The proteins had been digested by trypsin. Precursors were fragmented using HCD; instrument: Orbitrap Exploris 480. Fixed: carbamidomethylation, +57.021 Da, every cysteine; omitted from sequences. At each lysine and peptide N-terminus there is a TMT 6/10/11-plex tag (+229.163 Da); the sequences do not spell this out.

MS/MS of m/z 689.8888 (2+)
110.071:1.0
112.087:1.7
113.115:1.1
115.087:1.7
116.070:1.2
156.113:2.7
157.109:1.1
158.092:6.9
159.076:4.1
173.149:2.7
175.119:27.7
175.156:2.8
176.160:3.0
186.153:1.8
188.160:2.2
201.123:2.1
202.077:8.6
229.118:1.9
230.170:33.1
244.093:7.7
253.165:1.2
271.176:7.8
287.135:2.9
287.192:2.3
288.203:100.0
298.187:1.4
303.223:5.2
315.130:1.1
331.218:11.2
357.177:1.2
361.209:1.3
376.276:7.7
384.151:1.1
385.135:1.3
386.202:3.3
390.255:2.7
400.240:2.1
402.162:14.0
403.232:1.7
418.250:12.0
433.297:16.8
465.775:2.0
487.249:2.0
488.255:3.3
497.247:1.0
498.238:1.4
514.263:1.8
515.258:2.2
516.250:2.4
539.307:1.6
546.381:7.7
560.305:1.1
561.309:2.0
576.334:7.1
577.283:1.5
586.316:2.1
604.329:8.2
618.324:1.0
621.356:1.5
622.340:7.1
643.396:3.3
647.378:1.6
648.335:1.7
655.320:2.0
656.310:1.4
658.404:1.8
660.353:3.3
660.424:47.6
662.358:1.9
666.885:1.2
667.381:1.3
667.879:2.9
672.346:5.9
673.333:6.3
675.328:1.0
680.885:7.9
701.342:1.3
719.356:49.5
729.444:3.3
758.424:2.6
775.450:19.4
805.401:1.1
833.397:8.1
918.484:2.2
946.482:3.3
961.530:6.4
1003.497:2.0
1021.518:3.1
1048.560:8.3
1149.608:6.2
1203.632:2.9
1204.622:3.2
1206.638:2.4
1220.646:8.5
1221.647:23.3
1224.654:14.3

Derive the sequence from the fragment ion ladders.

Precursor m/z 689.8888, charge 2+, neutral mass 1377.763 Da.

For the y series, read from the C-terminus and start from water plus a proton (19.018):
y1 376.276: +357.258 = K(+229.16)
y2 433.297: +57.021 = G
y3 546.381: +113.084 = L/I
y4 660.424: +114.043 = N
y5 775.450: +115.026 = tentatively D
y6 961.530: +186.080 = W
y7 1048.560: +87.030 = S
The whole peptide (MH+) lies 330.21 above the last y ion, matching T with the terminal +229.16

Stepping through the b ions from the N-terminus, beginning from a proton (1.007):
b1 331.218: +330.211 = T with the terminal +229.16
b2 418.250: +87.032 = S
b3 604.329: +186.079 = W
b4 719.356: +115.027 = tentatively D
b5 833.397: +114.041 = N
b6 946.482: +113.085 = L/I
b7 1003.497: +57.015 = G
Whole peptide (MH+, less water) minus the last b ion: 357.26 = K(+229.16)

Together the steps give TSW[115.027 Da]NLGK, with each open stretch written as its mass. Any L could be I.

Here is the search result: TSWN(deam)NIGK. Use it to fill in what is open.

115.027 = N(deam) (calculated 115.027)
Its calculated mass is 1377.766 Da, and the precursor gives 1377.763.

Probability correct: 0.99
Annotated peaks: 376.276 y_1 | 433.297 y_2 | 546.381 y_3 | 660.424 y_4 | 775.450 y_5 | 961.530 y_6 | 1048.560 y_7 | 331.218 b_1 | 418.250 b_2 | 604.329 b_3 | 719.356 b_4 | 833.397 b_5 | 946.482 b_6 | 1003.497 b_7 | 643.396 y_4-17 | 758.424 y_5-17 | 400.240 b_2-18 | 586.316 b_3-18 | 701.342 b_4-18 | 303.223 a_1 | 390.255 a_2 | 576.334 a_3 | 805.401 a_5 | 918.484 a_6 | 680.885 precursor-18^2+ | 230.170 whole tag